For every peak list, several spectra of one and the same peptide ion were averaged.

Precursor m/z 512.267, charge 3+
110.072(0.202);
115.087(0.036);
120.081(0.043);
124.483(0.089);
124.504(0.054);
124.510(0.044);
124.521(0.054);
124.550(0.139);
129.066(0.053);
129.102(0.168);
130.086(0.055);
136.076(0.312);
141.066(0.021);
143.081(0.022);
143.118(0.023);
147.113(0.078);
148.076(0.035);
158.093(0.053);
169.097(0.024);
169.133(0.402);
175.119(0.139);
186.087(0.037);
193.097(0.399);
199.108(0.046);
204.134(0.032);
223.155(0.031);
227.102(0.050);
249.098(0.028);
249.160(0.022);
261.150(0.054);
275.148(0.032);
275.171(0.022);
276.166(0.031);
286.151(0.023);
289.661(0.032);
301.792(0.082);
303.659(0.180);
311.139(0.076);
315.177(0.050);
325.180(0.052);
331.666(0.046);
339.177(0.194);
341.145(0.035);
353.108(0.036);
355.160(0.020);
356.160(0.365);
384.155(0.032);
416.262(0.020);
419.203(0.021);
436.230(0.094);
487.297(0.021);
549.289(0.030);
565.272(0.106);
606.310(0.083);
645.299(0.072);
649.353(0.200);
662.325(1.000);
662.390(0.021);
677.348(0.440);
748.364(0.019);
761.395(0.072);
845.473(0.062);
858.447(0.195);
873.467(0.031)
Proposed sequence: ASRPHGAPVPENFR
Match confidence: 0.99
PTMs: none; Chemical formula: C67H103N23O19; Theoretical neutral mass: 1533.7801 Da; Matched intensity: 55%; Cleavages seen: 9 of 13; From protein: NADPH-dependent curcumin reductase (curA, P76113); Organism: Escherichia coli; Order not fixed by the main ion series: A1-R3, P4-H5, N12-F13
Matched peaks: 110.072 = H immonium | 120.081 = F immonium | 129.066 = int(GA) | 141.066 = b2-H2O | 158.093 = b3^2+ | 169.097 = int(AP) | 175.119 = y1 | 199.108 = int(PE-CO) | 227.102 = int(PE) | 275.148 = b5^2+ | 303.659 = b6^2+ | 315.177 = b3 | 331.666 = y5^2+ | 339.177 = b7^2+ | 341.145 = int(PEN) | 419.203 = y3-NH3 | 436.230 = y3 | 549.289 = b5 | 565.272 = y4 | 606.310 = b6 | 645.299 = y5-NH3 | 649.353 = a7 | 662.325 = y5 | 677.348 = b7 | 761.395 = y6 | 845.473 = a9 | 858.447 = y7 | 873.467 = b9

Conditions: The sample is from Escherichia coli. MS2 fragmentation method: HCD.